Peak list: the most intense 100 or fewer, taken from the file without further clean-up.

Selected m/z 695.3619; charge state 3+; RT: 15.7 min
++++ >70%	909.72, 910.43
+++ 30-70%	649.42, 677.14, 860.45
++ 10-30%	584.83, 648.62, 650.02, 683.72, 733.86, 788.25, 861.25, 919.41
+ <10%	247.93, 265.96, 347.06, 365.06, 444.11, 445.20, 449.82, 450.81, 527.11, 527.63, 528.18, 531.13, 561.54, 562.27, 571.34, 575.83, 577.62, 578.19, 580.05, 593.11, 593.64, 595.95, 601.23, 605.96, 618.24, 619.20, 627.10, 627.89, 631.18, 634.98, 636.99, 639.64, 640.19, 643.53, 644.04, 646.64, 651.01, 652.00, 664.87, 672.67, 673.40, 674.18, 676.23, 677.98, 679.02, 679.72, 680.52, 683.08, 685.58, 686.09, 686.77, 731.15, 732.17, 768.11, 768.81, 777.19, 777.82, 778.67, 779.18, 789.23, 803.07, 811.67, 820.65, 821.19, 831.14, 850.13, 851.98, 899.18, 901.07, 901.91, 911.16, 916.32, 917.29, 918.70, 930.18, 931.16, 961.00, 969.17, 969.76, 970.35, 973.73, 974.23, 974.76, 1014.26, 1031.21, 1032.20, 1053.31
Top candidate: HKVYACEVTHQGLSSPVTK - secure, 99%
Chemical formula: C91H146N26O28S; Calculated monoisotopic mass: 2083.0521 Da; Precursor mass error: +5.7 ppm; Bonds covered: 12 of 18; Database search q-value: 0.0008; Precursor neutral mass: 2083.064 Da
Interpreted peaks: 247.93 y2 or b2-H2O | 265.96 b2 | 365.06 b3 | 444.11 y4 | 531.13 y5 | 584.83 b10++ | 648.62 b11++ | 677.14 b12++ | 733.86 b13++ | 788.25 y8 | 789.23 y8 M+1 | 831.14 b7 | 860.45 y16++ | 909.72 y17++ | 916.32 y9 | 917.29 y9 M+1 | 919.41 b17++ | 974.23 y18++ | 1053.31 y10

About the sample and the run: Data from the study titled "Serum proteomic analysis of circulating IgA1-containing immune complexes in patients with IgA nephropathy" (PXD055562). Taxonomy: Homo sapiens. The protein sample was treated with trypsin for digestion. Mass spectrometer used: LTQ Orbitrap Velos. The fragment scans are low resolution (about ±0.5 m/z).